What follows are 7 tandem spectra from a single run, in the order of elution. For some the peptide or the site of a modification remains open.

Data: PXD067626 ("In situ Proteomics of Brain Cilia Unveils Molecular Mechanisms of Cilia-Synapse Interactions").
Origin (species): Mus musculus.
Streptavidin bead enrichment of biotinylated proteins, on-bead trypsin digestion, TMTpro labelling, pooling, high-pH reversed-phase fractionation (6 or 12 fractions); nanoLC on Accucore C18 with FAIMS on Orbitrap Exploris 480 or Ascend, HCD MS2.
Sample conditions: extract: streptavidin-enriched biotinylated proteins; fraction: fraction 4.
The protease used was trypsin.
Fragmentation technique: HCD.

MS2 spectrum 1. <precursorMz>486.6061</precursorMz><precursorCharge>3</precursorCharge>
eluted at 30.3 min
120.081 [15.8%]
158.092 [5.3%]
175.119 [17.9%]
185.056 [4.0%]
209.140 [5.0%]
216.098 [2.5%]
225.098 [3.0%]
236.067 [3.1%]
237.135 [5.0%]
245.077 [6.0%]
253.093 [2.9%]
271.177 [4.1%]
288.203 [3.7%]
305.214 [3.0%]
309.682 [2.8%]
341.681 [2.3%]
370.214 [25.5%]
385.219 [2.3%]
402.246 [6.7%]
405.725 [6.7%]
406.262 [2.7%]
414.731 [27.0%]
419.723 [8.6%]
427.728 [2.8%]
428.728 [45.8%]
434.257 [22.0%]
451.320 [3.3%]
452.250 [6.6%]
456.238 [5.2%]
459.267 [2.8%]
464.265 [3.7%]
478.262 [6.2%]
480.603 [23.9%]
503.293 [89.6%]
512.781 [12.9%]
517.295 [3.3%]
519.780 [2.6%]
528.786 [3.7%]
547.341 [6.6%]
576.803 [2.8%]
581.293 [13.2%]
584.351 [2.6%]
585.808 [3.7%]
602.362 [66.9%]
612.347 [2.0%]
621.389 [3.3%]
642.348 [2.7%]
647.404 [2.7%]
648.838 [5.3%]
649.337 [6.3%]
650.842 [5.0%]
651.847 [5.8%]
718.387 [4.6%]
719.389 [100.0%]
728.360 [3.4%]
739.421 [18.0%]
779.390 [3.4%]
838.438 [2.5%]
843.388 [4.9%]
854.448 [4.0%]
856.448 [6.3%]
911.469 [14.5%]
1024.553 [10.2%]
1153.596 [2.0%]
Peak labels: 175.119 = y1 +R; 288.203 = y2 +L; 402.246 = y3 +N; 503.293 = y4 +T; 602.362 = y5 +V; 739.421 = y6 +H; 370.214 = y6++; 854.448 = y7 +D; 427.728 = y7++; 911.469 = y8 +G; 456.238 = y8++; 1024.553 = y9 +L; 512.781 = y9++; 434.257 = b1 +(tmtpro)-E; 547.341 = b2 +L; 719.389 = b4 +GD; 856.448 = b5 +H; 428.728 = b5++; 478.262 = b6++ +V; 528.786 = b7++ +T; 585.808 = b8++ +N; 642.348 = b9++ +L; 158.092 = y1-NH3; 271.177 = y2-NH3; 385.219 = y3-NH3; 584.351 = y5-H2O; 838.438 = b5-H2O; 419.723 = b5-H2O++; 519.780 = b7-H2O++; 576.803 = b8-H2O++; 406.262 = a1; 480.603 = prec-H2O+++; 209.140 = int(HV-CO); 216.098 = int(TN); 225.098 = int(DH-CO); 237.135 = int(HV); 253.093 = int(DH); 305.214 = intact tag
Best match: (tmtpro)-ELGDHVTNLR [0.99]

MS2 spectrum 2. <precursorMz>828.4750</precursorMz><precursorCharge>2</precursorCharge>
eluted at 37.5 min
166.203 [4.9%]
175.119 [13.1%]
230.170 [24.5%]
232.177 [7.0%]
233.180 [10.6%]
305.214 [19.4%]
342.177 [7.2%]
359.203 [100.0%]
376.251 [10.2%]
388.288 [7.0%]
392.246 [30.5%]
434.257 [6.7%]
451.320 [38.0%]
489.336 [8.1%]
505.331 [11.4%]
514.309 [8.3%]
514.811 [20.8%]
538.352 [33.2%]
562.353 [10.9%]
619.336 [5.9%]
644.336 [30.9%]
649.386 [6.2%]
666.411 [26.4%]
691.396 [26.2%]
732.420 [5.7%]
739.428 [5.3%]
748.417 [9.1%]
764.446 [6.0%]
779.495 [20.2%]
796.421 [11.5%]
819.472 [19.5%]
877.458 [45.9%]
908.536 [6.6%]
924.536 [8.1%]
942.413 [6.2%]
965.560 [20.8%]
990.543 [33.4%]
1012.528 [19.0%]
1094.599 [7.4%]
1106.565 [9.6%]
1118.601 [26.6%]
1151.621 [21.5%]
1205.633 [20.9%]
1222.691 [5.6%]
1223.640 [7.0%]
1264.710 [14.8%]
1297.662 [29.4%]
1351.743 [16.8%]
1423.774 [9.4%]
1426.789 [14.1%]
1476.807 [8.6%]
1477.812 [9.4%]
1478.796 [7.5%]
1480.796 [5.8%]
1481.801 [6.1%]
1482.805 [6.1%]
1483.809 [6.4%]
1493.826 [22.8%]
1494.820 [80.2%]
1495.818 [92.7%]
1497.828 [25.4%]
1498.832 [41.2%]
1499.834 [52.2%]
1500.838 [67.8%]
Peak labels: 451.320 = y1 +K(tmtpro); 924.536 = y6; 1222.691 = y9 +NAL; 434.257 = b1 +(tmtpro)-E; 619.336 = b3 +NA; 732.420 = b4 +L; 1106.565 = b8; 1205.633 = b9 +V; 819.472 = prec-H2O++; 305.214 = intact tag
Best match: (tmtpro)-ENALSSEAVK(tmtpro) [0.75]; (tmtpro)-SLENETLNK(tmtpro) [0.05]
The fragments do not clearly separate these candidates.

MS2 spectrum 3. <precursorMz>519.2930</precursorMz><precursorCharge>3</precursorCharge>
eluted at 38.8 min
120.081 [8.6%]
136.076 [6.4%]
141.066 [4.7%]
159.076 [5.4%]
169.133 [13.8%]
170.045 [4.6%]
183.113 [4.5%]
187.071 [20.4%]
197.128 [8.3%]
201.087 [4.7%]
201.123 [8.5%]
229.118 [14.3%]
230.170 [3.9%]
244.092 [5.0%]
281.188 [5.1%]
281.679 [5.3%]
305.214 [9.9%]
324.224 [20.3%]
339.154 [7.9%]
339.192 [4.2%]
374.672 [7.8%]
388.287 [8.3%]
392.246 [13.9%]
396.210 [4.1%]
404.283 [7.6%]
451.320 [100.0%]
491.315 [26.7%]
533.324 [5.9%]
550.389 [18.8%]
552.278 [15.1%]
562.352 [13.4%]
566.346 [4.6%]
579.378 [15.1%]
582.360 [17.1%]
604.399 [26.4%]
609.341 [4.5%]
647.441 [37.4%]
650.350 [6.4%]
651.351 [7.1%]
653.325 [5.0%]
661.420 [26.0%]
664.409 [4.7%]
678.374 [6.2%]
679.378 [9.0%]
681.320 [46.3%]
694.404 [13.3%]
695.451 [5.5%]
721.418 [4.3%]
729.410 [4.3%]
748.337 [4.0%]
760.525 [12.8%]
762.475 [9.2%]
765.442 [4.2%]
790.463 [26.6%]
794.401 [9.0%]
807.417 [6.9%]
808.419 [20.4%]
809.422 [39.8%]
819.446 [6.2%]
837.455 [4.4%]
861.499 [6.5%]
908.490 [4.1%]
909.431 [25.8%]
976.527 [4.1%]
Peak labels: 451.320 = y1 +K(tmtpro); 550.389 = y2 +V; 647.441 = y3 +P; 324.224 = y3++; 762.475 = y4 +D; 392.246 = b1 +(tmtpro)-S; 552.278 = b2 +C(cam); 681.320 = b3 +E; 794.401 = b4 +I; 909.431 = b5 +D; 653.325 = a3; 305.214 = intact tag
Best match: (tmtpro)-SC(cam)EIDPVK(tmtpro) [0.99]
Likely co-fragmented peptide: (tmtpro)-SVLGEADQK(tmtpro) (3+), giving 491.315 = b2; 579.378 = y2; 604.399 = b3; 661.420 = b4; 694.404 = y3; 765.442 = y4; 790.463 = b5; 861.499 = b6; 976.527 = b7

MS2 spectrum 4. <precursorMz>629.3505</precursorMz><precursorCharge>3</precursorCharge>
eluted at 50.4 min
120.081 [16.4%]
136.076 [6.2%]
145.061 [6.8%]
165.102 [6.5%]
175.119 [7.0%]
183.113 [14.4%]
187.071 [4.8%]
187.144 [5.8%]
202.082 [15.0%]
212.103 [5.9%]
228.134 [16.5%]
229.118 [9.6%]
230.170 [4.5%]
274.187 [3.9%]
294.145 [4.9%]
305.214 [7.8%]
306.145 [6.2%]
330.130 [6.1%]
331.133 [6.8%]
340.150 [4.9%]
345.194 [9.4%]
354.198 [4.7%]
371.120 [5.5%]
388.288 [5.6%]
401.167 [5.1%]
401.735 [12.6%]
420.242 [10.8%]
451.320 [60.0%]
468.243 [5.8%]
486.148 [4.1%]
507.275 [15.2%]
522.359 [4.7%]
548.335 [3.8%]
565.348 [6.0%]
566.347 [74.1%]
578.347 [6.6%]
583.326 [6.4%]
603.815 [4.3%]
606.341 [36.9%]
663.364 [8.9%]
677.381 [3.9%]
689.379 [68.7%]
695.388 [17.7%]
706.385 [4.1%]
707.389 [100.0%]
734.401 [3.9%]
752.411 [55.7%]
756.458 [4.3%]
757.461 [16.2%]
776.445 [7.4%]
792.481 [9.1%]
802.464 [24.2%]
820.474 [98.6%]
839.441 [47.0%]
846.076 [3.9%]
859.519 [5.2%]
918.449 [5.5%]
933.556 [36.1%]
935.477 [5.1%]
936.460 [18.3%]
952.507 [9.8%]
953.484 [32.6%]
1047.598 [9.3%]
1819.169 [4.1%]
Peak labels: 451.320 = y1 +K(tmtpro); 566.347 = y2 +D; 695.388 = y3 +E; 752.411 = y4 +G; 839.441 = y5 +S; 953.484 = y6 +N; 420.242 = b1 +(tmtpro)-D; 507.275 = b2 +S; 606.341 = b3 +V; 707.389 = b4 +T; 820.474 = b5 +I; 933.556 = b6 +L; 1047.598 = b7 +N; 548.335 = y2-H2O; 677.381 = y3-H2O; 734.401 = y4-H2O; 935.477 = y6-H2O; 936.460 = y6-NH3; 468.243 = y6-H2O++; 689.379 = b4-H2O; 802.464 = b5-H2O; 578.347 = a3; 792.481 = a5; 145.061 = int(SG); 187.071 = int(GE); 202.082 = int(NS); 228.134 = int(LN); 305.214 = intact tag
Best match: (tmtpro)-DSVTILNSGEDK(tmtpro) [0.99]

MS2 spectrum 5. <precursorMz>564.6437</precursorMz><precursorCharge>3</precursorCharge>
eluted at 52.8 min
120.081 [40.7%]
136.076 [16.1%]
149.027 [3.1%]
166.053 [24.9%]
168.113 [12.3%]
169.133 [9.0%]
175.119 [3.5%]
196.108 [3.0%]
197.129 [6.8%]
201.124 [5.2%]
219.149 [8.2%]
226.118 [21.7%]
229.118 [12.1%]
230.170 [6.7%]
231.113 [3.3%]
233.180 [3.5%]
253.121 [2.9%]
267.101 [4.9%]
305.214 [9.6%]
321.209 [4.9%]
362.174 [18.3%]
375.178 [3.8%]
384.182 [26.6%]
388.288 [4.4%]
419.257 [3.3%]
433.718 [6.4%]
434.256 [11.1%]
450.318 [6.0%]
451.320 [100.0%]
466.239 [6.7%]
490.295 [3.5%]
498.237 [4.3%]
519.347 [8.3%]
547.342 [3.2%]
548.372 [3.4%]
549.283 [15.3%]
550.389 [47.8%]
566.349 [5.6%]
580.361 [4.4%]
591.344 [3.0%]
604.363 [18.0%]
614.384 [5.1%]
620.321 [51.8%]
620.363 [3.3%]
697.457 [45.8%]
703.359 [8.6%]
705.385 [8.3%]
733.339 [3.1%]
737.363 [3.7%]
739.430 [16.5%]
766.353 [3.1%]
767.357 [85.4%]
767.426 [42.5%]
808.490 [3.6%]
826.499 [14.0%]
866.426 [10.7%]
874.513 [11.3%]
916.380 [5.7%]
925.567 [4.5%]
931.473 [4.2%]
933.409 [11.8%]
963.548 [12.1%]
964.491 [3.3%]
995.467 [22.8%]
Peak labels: 451.320 = y1 +K(tmtpro); 550.389 = y2 +V; 697.457 = y3 +F; 826.499 = y4 +E; 925.567 = y5 +V; 434.256 = b1 +(tmtpro)-E; 549.283 = b2 +D; 620.321 = b3 +A; 767.357 = b4 +M(ox); 866.426 = b5 +V; 995.467 = b6 +E; 808.490 = y4-H2O; 703.359 = b4-CH4SO; 931.473 = b6-CH4SO; 201.124 = int(VE-CO); 229.118 = int(VE); 120.081 = imm. F; 305.214 = intact tag
Best match: (tmtpro)-EDAM(ox)VEFVK(tmtpro) [0.99]

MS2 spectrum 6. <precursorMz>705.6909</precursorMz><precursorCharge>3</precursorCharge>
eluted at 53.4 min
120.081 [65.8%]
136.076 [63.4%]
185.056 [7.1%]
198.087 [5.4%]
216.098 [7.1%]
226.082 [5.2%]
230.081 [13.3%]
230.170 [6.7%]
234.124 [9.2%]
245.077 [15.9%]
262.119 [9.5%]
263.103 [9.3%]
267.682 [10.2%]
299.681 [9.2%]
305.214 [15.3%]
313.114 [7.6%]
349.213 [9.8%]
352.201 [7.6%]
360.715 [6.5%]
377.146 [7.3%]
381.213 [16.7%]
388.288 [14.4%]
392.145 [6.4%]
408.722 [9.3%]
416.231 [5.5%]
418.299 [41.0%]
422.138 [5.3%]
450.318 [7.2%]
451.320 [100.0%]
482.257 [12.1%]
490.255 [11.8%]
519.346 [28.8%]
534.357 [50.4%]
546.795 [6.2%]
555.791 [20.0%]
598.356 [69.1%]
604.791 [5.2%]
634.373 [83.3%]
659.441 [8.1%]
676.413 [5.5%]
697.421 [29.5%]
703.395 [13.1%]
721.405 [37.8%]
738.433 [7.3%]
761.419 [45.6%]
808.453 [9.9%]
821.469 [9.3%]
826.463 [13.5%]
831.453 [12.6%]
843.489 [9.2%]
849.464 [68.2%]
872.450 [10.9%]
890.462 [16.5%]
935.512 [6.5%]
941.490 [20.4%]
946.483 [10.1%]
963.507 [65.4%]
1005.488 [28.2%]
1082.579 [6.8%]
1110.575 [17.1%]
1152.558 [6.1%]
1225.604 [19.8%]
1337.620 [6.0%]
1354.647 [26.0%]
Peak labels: 451.320 = y1 +K(tmtpro); 598.356 = y2 +M(ox); 299.681 = y2++; 761.419 = y3 +Y; 381.213 = y3++; 890.462 = y4 +E; 1005.488 = y5 +D; 1152.558 = y6 +F; 418.299 = b1 +(tmtpro)-L; 519.346 = b2 +T; 634.373 = b3 +D; 721.405 = b4 +S; 849.464 = b5 +Q; 963.507 = b6 +N; 1110.575 = b7 +F; 1225.604 = b8 +D; 1354.647 = b9 +E; 534.357 = y2-CH4SO; 267.682 = y2-CH4SO++; 697.421 = y3-CH4SO; 349.213 = y3-CH4SO++; 826.463 = y4-CH4SO; 872.450 = y4-H2O; 941.490 = y5-CH4SO; 703.395 = b4-H2O; 831.453 = b5-H2O; 946.483 = b6-NH3; 1337.620 = b9-NH3; 821.469 = a5; 935.512 = a6; 1082.579 = a7; 198.087 = int(SQ-H2O); 216.098 = int(SQ); 234.124 = int(NF-CO); 245.077 = int(DE); 262.119 = int(NF); 263.103 = int(FD); 377.146 = int(NFD); 392.145 = int(FDE); 120.081 = imm. F; 136.076 = imm. Y; 305.214 = intact tag
Best match: (tmtpro)-LTDSQNFDEYM(ox)K(tmtpro) [0.99]

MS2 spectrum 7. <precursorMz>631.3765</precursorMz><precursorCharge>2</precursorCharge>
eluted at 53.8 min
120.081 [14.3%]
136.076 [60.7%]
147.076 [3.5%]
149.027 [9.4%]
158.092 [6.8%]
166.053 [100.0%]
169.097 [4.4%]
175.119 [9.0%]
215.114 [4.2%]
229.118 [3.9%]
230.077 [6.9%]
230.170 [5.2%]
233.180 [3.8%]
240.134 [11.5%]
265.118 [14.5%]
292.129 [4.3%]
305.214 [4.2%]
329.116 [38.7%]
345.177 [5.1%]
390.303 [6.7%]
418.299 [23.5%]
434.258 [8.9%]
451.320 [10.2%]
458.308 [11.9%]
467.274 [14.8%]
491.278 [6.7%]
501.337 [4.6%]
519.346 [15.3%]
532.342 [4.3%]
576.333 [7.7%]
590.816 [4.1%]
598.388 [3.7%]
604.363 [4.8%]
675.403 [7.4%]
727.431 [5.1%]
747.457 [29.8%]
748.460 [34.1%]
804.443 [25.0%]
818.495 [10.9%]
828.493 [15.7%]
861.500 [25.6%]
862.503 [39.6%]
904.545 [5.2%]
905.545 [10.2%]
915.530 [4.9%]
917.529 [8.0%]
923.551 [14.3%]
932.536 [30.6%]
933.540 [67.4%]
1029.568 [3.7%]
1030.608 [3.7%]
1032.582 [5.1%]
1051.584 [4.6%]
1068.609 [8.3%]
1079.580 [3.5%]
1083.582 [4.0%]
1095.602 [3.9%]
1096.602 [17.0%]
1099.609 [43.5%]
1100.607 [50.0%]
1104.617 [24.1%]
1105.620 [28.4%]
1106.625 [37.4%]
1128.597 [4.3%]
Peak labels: 175.119 = y1 +R; 458.308 = y4 +LLG; 828.493 = y8; 434.258 = b1 +(tmtpro)-E; 576.333 = b3 +AA; 675.403 = b4 +V; 804.443 = b5 +E; 917.529 = b6 +L; 1030.608 = b7 +L; 158.092 = y1-NH3; 215.114 = y2-NH3; 305.214 = intact tag
Best match: (tmtpro)-EAAVELLGR [0.90]